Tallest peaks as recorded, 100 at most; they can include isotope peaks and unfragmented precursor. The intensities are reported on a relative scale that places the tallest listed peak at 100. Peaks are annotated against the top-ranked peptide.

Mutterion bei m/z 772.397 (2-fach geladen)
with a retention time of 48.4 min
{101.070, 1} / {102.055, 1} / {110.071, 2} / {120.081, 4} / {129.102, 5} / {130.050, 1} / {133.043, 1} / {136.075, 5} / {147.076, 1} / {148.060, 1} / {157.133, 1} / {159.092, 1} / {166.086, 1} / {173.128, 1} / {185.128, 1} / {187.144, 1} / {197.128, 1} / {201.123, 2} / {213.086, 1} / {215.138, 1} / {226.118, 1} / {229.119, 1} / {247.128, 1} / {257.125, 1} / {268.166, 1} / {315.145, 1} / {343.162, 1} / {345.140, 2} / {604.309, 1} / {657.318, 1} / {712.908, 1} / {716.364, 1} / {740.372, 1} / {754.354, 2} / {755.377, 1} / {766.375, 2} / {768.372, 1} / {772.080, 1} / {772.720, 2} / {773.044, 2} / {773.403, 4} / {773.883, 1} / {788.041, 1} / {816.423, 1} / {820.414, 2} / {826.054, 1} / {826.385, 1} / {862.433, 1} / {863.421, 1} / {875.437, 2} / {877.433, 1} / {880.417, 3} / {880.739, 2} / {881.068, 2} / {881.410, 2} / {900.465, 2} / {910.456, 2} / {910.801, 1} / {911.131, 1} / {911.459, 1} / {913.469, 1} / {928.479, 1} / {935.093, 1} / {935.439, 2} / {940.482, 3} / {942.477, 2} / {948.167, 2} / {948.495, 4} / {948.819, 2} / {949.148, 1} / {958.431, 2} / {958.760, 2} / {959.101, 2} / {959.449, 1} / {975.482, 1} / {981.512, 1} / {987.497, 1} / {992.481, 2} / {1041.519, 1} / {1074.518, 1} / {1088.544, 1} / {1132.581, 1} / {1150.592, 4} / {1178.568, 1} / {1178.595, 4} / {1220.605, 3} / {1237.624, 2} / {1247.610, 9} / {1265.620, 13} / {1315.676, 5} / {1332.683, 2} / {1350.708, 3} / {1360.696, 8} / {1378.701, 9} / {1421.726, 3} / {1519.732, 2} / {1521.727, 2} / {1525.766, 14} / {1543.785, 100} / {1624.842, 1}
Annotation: y1 +F at 166.086, y5 at 604.309, y7 +RD at 875.437, y9 +NV at 1088.544, y11 +NL at 1315.676, b2 +LD at 229.119, b3 +N at 343.162, b8 at 940.482, b10 +TH at 1178.595, b11 +S at 1265.620, b12 +L at 1378.701, b11-H2O at 1247.610, b12-H2O at 1360.696, a2 at 201.123, a10 at 1150.592, a11 at 1237.624, a12 at 1350.708, precursor at 1543.785, imm H at 110.071, imm F at 120.081
Suggested sequence: LDNLNVRDTHSLF (confidence 99%)
Modified residues: none | Calculated mass: 1542.7791 Da | Intensity explained: 57% | Bonds covered: 8 of 12 | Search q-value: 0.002 | From protein: Dolichyl-diphosphooligosaccharide--protein glycosyltransferase 48 kDa subunit (Ddost, O54734) | Species: Mus musculus | Measured neutral mass: 1542.779 Da

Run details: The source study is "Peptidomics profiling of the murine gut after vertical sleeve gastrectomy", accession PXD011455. Species: Mus musculus. Sample conditions: extract: 80% acetonitrile supernatant, HLB solid phase extraction, reduced and alkylated peptides. The analysis was done without digesting the sample with a protease. Run on Q Exactive.